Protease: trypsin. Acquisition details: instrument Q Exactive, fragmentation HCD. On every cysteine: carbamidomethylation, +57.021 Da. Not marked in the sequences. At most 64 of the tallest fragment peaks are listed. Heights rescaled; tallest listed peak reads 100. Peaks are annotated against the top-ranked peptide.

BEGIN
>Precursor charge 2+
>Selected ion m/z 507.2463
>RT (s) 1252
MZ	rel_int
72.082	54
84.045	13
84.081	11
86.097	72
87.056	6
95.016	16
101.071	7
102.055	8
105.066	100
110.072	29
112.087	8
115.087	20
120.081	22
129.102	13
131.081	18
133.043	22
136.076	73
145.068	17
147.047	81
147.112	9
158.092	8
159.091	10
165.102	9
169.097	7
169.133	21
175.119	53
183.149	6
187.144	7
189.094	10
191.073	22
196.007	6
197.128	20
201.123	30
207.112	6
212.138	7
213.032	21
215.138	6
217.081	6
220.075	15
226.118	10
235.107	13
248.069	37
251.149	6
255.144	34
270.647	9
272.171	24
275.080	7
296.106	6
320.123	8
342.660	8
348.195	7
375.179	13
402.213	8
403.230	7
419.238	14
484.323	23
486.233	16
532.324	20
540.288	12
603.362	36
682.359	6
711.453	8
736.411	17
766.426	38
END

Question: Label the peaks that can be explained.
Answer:
175.119,y1 +R
272.171,y2 +P
419.238,y3 +F
532.324,y4 +L
603.362,y5 +A
766.426,y6 +Y
248.069,b2 +SC
158.092,y1-NH3
255.144,y2-NH3
402.213,y3-NH3
220.075,a2
86.097,imm. L/I
112.087,imm. R-NH3
120.081,imm. F
133.043,imm. C(cam)
136.076,imm. Y

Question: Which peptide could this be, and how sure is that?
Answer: SCYALFPR [very high, 99%]

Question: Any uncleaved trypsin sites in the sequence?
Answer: No site was missed.